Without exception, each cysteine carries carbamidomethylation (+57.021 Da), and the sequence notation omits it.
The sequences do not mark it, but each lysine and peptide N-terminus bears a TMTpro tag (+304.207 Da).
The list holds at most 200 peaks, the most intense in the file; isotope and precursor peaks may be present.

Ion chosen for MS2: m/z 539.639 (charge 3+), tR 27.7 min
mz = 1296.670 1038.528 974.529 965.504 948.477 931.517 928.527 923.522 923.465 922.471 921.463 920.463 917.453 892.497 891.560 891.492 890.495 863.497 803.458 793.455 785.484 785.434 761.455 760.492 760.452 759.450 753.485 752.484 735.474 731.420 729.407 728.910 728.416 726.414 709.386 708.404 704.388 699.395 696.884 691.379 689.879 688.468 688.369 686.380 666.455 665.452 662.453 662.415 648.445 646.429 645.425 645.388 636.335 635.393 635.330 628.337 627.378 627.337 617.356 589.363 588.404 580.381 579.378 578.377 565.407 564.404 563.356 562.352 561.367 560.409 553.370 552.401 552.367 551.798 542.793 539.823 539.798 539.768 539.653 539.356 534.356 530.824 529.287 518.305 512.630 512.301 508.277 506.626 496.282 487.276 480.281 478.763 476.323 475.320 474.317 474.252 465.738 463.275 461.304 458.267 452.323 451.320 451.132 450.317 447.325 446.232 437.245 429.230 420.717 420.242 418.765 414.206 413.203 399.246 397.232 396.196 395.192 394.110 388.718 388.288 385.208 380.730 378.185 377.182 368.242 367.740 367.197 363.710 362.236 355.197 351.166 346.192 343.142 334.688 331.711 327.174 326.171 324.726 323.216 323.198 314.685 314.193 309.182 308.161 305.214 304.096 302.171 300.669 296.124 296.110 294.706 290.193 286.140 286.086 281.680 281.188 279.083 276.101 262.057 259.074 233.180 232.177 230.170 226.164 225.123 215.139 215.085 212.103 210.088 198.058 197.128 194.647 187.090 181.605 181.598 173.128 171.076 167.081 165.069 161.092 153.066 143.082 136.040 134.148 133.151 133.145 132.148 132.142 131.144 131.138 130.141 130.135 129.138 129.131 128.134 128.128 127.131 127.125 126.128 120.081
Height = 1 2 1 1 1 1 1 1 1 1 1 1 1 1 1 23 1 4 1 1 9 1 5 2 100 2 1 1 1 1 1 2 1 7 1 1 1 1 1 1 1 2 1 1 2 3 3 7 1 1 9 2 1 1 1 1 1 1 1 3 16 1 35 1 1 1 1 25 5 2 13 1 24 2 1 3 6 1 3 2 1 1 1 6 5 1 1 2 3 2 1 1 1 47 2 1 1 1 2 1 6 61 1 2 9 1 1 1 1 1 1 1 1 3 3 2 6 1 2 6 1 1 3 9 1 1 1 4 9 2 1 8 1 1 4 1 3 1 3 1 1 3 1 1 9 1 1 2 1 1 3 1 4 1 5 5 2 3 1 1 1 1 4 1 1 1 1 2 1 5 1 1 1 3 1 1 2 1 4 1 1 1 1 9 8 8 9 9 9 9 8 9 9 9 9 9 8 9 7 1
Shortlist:
1. GIIGDMM[+15.9949]QK [99%]
Monoisotopic mass: 1615.8923 Da | Cleavages seen: 8 of 8 | Protein match: CUE domain-containing protein 2 (Cuedc2, Q9CXX9) | Measured neutral mass: 1615.895 Da | Order not shown by the fragments: none
Ions assigned: 126.128 reporter; 127.125 reporter; 127.131 reporter; 128.128 reporter; 128.134 reporter; 129.131 reporter; 129.138 reporter; 130.135 reporter; 130.141 reporter; 131.138 reporter; 131.144 reporter; 132.142 reporter; 132.148 reporter; 133.145 reporter; 133.151 reporter; 134.148 reporter; 226.164 y1++; 276.101 internal M[+15.9949]Q; 279.083 internal MM[+15.9949]; 281.680 y2-NH3++; 286.140 internal IGD; 290.193 y2++; 304.096 internal GDM; 305.214 whole tag; 331.711 y3-CH4SO++; 355.197 y3-NH3++; 362.236 b1; 363.710 y3++; 394.110 internal DMM[+15.9949]; 397.232 y4-CH4SO++; 420.717 y4-NH3++; 429.230 y4++; 447.325 a2; 451.132 internal GDMM[+15.9949]; 451.320 y1; 452.323 y1 isotope; 475.320 b2; 476.323 b2 isotope; 518.305 precursor-CH4SO+++; 560.409 a3; 561.367 y2-H2O; 562.352 y2-NH3; 563.356 y2-NH3 isotope; 579.378 y2; 580.381 y2 isotope; 588.404 b3; 645.425 b4; 646.429 b4 isotope; 662.415 y3-CH4SO; 708.404 y3-H2O; 709.386 y3-NH3; 726.414 y3; 760.452 b5; 761.455 b5 isotope; 793.455 y4-CH4SO; 863.497 a6; 891.492 b6; 892.497 b6 isotope; 965.504 y6-CH4SO; 974.529 b7-CH4SO; 1038.528 b7

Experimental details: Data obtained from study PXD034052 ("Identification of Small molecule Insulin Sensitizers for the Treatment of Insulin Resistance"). The sample is from Mus musculus. Reduction, alkylation, SP3 cleanup, trypsin/Lys-C digestion, TMTpro-16plex labelling, pooling, basic pH reverse-phase fractionation (24 fractions, 12 analysed), stage-tip desalting, LC-MS/MS on Orbitrap Eclipse. Experimental condition: multiplex: pooled TMTpro-16plex channels of mixed experimental conditions. Digestion of the proteins employed trypsin. The instrument was Orbitrap Eclipse, and the fragmentation method was HCD.